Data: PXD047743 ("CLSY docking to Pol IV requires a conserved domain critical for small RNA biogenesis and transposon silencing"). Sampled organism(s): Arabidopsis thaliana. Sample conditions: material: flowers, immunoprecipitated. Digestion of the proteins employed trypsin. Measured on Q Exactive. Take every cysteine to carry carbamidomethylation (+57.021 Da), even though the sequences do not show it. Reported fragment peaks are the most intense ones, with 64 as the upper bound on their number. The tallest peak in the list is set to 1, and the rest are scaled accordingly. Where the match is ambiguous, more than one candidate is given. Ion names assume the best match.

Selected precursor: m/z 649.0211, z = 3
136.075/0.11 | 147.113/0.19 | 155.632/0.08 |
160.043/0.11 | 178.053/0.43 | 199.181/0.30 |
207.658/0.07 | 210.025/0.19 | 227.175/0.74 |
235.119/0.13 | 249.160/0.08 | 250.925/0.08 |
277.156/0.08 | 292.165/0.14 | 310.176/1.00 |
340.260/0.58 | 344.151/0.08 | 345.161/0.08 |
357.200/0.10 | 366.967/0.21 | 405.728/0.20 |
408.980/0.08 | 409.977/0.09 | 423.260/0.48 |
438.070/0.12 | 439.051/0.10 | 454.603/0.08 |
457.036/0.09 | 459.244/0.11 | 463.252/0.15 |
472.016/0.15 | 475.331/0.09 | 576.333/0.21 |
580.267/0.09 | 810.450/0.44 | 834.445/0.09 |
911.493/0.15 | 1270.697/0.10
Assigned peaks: [(147.113, "y1"), (463.252, "y5"), (576.333, "y6"), (357.200, "y7^2"), (810.450, "y8"), (405.728, "y8^2"), (911.493, "y9"), (227.175, "b2"), (834.445, "b7"), (459.244, "b8-H2O^2"), (199.181, "a2")]
Best match: LIQHENVTVTPHLGASTK (0.90)
Modified residues: none
Monoisotopic mass: 1944.0429 Da
Matched intensity: 35%
Bond coverage: 8 of 17
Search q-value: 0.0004
Protein: D-3-phosphoglycerate dehydrogenase 2, chloroplastic (PGDH2, O04130)
Residues: 349-366
Measured neutral mass: 1944.041 Da